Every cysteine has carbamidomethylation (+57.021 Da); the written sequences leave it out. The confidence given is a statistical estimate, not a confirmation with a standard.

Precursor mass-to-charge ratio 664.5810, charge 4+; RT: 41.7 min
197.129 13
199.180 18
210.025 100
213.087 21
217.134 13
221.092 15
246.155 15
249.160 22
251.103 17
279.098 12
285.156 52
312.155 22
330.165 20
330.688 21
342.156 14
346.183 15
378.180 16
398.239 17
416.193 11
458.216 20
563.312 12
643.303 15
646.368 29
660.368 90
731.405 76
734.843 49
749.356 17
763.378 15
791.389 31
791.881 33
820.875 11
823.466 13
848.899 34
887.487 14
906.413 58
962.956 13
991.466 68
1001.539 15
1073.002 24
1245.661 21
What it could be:
1. GVQLLYGLDDLPRPSQMEQHCAK (99%)
Modifications: only the fixed ones | Calculated mass: 2654.2945 Da | Precursor mass error: +0.2 ppm | Observed mass: 2654.295 Da | Order not shown by the fragments: G1-Q3, P12-E18, Q19-H20, C21-K23
Fragment annotation: 731.405 (b7); 991.466 (y17++); 906.413 (y15++); 285.156 (b3); 734.843 (y12++); 848.899 (y14++); 791.389 (y13++); 1073.002 (y18++); 398.239 (b4); 378.180 (y3); 643.303 (y5); 221.092 (internal-YG); 962.956 (y16++)

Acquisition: The sample was sourced from Arabidopsis thaliana. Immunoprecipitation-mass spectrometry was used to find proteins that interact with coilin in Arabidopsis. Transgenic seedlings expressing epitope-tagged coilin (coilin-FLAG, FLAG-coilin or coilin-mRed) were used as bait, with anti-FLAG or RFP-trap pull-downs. Conditions of this sample: strain: Col-0; material: seedlings; time: 2 weeks old. The proteins were cleaved with trypsin. Instrument: Q Exactive (fragmentation by HCD).